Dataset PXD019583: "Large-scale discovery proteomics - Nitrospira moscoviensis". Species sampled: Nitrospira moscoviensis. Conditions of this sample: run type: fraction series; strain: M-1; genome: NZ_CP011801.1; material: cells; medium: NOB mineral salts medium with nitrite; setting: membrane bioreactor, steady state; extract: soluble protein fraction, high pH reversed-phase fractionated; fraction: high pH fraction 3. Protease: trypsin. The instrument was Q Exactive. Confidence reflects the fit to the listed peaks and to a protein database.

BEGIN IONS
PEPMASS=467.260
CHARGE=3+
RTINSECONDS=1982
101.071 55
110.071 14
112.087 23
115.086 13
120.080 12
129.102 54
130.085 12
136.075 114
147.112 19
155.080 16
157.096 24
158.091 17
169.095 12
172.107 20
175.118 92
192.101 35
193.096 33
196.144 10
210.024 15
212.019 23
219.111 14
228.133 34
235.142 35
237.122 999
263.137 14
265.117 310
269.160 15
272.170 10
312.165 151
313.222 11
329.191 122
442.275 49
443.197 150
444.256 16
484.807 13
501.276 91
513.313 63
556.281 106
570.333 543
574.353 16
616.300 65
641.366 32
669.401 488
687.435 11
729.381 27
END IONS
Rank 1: NETSPALIAEVKK
Estimated probability: 90%
Mods: none; Elemental formula: C61H106N16O21; Share of listed intensity explained: 17%
Matched peaks: [(129.102, "y1-H2O"), (130.085, "y1-NH3"), (147.112, "y1"), (484.807, "y9++"), (570.333, "y11-NH3++"), (574.353, "y5"), (687.435, "y6")]